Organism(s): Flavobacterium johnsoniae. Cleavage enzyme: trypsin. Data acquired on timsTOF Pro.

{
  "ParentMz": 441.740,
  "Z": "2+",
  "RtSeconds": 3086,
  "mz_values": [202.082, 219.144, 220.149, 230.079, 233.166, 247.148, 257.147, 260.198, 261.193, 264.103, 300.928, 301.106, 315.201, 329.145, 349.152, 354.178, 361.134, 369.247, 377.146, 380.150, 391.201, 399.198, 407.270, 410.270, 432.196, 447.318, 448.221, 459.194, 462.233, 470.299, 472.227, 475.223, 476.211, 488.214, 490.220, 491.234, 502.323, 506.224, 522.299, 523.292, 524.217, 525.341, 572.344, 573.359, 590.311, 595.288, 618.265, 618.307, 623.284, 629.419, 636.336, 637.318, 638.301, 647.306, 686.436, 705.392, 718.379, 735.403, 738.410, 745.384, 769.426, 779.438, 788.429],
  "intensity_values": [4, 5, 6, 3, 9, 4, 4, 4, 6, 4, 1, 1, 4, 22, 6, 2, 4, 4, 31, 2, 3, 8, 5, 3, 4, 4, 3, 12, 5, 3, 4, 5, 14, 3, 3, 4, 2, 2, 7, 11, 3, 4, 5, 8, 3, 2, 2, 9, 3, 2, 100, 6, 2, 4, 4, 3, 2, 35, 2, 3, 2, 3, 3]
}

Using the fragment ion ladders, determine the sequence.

For the precursor at m/z 441.740 in charge state 2+, the neutral mass is 881.465 Da.

From the C-terminus, the y series, with water plus one proton (19.018) as its origin:
y2 260.198: +241.180 = perhaps K + L/I (order unknown)
y3 407.270: +147.072 = F
y4 522.299: +115.029 = D
y5 636.336: +114.037 = N
y6 735.403: +99.067 = V
Step from the last y ion to MH+: 147.07 = F

Series: b; read from: N-terminus; start: a proton (1.007):
b2 247.148: +246.141 = perhaps F + V (order unknown)
b4 476.211: +229.063 = perhaps D + N (order unknown)
b5 623.284: +147.073 = F
Final b -> MH+ less water: 241.18 = perhaps K + L/I (order unknown)

Sequence with mass gaps: FVNDF[241.180].

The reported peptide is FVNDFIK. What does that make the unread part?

The gap of 241.180 is IK, calculated 241.179.
The peptide's calculated mass is 881.465 Da.

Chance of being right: 99%
Peaks accounted for:
mz,ion
260.198,y2
407.270,y3
522.299,y4
636.336,y5
735.403,y6
247.148,b2
476.211,b4
623.284,b5
718.379,y6-NH3
459.194,b4-NH3
448.221,a4
595.288,a5
202.082,ND-CO internal
230.079,ND internal
329.145,VND internal
377.146,NDF internal